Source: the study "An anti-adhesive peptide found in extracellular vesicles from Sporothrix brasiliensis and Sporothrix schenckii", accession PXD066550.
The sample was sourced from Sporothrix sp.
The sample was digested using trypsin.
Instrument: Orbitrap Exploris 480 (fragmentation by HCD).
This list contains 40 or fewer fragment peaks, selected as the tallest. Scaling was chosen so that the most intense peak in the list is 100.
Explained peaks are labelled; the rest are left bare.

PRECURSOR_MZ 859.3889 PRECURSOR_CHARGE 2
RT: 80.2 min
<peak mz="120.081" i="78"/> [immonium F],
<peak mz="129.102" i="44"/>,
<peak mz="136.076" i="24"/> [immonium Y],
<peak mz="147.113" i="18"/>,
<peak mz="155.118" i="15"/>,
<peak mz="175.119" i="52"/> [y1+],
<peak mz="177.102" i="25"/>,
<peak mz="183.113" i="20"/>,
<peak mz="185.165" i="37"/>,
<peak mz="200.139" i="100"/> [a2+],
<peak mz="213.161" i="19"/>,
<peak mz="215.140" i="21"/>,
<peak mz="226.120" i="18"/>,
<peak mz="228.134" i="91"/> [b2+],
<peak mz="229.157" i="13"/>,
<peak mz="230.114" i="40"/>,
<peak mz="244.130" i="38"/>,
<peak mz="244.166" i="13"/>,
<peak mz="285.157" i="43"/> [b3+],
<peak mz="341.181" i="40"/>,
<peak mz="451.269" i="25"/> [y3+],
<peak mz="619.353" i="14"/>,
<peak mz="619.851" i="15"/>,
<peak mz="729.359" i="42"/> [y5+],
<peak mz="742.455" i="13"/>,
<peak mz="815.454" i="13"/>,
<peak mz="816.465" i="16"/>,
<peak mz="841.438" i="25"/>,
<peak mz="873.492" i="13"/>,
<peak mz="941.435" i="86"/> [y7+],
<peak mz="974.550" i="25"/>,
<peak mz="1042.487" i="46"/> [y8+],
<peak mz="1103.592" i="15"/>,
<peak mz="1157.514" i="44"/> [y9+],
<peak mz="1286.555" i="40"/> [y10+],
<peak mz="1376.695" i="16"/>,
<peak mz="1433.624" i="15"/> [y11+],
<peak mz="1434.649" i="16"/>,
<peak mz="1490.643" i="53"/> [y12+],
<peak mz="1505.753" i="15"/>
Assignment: NLGFEDTPDYDYLR
How sure: 99%
Mods: none | Explained intensity: 57% | Backbone bonds with an ion: 9 of 13 | Stretches of unproven order: N1-L2, P8-D9, Y10-D11, Y12-L13